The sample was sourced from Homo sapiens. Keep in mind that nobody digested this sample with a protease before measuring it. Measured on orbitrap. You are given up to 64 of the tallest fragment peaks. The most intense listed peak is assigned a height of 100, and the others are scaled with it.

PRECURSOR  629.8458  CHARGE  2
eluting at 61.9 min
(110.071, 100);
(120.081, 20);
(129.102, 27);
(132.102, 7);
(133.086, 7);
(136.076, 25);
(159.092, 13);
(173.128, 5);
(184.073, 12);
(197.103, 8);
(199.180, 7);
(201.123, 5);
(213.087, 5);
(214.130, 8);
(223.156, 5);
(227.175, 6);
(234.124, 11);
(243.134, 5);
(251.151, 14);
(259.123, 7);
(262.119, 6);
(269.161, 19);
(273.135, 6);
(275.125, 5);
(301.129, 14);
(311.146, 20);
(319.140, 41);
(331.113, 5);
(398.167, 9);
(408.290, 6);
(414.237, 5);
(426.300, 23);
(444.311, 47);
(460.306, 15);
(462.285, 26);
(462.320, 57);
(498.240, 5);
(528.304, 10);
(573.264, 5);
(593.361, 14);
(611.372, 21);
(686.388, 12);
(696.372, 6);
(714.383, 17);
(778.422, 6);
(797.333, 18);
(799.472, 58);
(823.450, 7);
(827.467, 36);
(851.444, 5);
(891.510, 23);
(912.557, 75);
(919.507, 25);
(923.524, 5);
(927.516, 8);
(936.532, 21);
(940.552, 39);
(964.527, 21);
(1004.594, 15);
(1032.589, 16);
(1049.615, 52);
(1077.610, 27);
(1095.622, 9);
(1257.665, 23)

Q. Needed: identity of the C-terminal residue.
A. Y (tyrosine).

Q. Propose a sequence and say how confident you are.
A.
- GRWKWLLHY | 0.99

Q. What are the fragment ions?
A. imm(H) at 110.071, a7 at 912.557, a6 at 799.472, a8 at 1049.615, y2 at 319.140, b7 at 940.552, b6 at 827.467, b8 at 1077.610, imm(Y) at 136.076, b5 at 714.383, y2-H2O at 301.129, imm(W) at 159.092, a5 at 686.388, b4 at 528.304, b2 at 214.130, b2-NH3 at 197.103, b5-H2O at 696.372, b6²⁺ at 414.237, b7-NH3 at 923.524

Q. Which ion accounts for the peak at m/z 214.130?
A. m/z 214.130, ion b2, the first 2 residues (GR), charge 1+.

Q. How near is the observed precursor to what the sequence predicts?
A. Taking 629.8458 as the calculated m/z, the error equals 0.0 ppm.

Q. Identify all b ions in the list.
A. b2, b4, b5, b6, b7 and b8.